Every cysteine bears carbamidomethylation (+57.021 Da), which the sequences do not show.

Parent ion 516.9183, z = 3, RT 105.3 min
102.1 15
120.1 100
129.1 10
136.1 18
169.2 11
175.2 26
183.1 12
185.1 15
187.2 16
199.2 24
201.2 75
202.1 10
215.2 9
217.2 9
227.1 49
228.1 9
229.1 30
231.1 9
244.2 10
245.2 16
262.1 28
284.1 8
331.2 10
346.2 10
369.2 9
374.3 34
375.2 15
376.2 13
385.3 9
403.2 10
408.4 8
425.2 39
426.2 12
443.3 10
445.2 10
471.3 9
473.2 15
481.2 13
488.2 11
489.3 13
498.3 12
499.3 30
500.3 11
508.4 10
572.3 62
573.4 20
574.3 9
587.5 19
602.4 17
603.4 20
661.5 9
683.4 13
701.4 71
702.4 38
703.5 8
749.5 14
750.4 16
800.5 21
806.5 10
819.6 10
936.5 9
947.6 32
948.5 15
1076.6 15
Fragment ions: imm F at 120.1; imm Y at 136.1; y(1) at 175.2; a(2) at 201.2; b(2) at 229.1; y(2)-18 at 244.2; y(2)-17 at 245.2; y(2) at 262.1; y(3) at 425.2; y(3) M+1 at 426.2; b(4) at 473.2; b(8)^2 at 489.3; y(4) at 572.3; y(4) M+1 at 573.4; y(9)^2 at 587.5; b(5) at 602.4; y(5)-18 at 683.4; y(5) at 701.4; y(5) M+1 at 702.4; b(6) at 749.5; y(6) at 800.5; y(7) at 947.6; y(7) M+1 at 948.5; y(8) at 1076.6
Rank 1: DLFPEFVEFYSR, confident
Chemical formula: C75H101N15O21
Calculated mass: 1547.7296 Da
Share of listed intensity explained: 58%
Backbone bonds with an ion: 10 of 11
Order not shown by the fragments: D1-L2

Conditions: organism=Toxoplasma gondii. Cryo-EM structures of the Toxoplasma gondii conoid complexes were determined and conoid proteins identified. Proteomics of isolated conoid preparations (gel-separated, pooled sections) supported protein identification; a single run is deposited. The digestion used trypsin. Measured on Orbitrap Eclipse. Fragment tolerance: 0.5 m/z.